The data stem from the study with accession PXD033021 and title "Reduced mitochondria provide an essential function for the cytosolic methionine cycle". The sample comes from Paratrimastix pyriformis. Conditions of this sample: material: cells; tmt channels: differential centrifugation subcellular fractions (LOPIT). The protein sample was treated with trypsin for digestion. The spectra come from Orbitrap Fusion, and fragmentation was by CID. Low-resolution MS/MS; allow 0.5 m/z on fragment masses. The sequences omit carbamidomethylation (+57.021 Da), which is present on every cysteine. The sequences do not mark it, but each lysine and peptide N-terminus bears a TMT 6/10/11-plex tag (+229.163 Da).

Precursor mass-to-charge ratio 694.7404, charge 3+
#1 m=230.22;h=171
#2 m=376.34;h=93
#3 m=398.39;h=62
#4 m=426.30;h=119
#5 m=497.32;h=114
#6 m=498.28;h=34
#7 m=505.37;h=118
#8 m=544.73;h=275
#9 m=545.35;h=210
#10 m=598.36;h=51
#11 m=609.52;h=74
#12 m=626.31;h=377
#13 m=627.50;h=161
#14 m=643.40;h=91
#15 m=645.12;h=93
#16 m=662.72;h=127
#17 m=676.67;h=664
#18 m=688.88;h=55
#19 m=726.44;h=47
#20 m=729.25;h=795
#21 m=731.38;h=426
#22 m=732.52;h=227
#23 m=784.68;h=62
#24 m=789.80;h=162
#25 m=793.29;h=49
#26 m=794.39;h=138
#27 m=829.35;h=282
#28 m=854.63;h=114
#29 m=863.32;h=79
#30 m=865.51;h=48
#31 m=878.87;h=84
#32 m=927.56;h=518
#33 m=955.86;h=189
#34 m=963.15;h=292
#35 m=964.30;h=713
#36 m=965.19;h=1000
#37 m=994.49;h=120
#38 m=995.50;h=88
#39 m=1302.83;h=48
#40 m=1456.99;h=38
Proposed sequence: PVAEPAAEKPEEK, almost certain
Monoisotopic mass: 2081.1977 Da; Precursor error: +0.8 ppm; Share of listed intensity explained: 56%; Backbone bonds with an ion: 10 of 12; Source protein: Nascent polypeptide-associated complex subunit alpha (PAPYR_5623, A0ABQ8UHE0); Residues: 7-19; Protein's organism: Paratrimastix pyriformis; Order taken from the database: P5-A6, P10-E11
Fragment annotation: y1 (376.34) | b2 (426.30) | b3 (497.32) | b3+i (498.28) | y2 (505.37) | y5^2 (544.73) | a4 (598.36) | y6^2 (609.52) | b4 (626.31) | b4+i (627.50) | y7^2 (645.12) | b9^2 (676.67) | precursor-18^3 (688.88) | y9^2 (729.25) | y4 (731.38) | y4+i (732.52) | b11^2 (789.80) | y10^2 (793.29) | b6 (794.39) | y11^2 (829.35) | b7 (865.51) | y12^2 (878.87) | b8 (994.49) | b8+i (995.50) | y9 (1456.99)